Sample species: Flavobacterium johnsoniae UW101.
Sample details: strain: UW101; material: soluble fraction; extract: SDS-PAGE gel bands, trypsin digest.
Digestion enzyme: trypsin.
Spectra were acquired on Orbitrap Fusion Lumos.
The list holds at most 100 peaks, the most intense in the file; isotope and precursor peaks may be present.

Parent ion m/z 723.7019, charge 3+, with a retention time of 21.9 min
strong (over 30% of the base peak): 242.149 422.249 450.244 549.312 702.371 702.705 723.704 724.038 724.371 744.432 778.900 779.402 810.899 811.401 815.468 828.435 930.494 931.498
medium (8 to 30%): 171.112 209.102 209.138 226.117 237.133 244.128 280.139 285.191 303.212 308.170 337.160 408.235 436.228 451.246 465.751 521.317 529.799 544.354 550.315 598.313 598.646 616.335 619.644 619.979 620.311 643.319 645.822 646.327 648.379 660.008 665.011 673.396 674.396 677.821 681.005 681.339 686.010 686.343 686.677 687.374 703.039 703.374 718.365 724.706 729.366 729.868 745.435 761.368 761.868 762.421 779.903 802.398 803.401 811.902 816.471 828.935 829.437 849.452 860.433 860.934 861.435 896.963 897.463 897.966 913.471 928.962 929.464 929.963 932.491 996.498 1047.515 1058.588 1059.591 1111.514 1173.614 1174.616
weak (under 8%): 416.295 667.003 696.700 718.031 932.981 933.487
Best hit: no reliable match